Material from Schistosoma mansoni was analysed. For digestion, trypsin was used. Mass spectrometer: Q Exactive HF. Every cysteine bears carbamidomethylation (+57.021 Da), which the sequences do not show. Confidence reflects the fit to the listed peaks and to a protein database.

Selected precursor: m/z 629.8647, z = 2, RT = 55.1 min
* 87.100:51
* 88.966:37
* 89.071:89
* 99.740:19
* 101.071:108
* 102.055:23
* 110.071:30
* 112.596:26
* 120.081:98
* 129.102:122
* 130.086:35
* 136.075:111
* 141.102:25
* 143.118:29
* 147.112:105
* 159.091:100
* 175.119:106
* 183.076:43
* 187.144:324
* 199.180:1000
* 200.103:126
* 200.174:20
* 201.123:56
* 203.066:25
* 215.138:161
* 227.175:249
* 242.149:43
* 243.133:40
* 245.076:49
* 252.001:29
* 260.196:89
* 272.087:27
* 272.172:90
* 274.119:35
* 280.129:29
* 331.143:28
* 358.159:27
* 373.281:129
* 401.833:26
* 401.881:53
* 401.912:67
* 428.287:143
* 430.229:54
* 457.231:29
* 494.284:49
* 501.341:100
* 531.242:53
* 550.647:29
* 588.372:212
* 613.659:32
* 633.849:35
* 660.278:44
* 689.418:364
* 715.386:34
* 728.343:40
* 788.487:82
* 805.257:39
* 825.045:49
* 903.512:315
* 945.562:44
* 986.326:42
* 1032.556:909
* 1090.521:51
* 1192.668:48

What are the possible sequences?
1. LIEDVTSGALLK	secure

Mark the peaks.
147.112: y1
260.196: y2
373.281: y3
501.341: y5
588.372: y6
689.418: y7
788.487: y8
903.512: y9
1032.556: y10
227.175: b2
129.102: y1-18
130.086: y1-17
199.180: a2
201.123: VT internal
215.138: IE-28 internal
242.149: GAL internal
243.133: IE internal
245.076: ED internal
358.159: IED internal
457.231: IEDV internal
102.055: imm E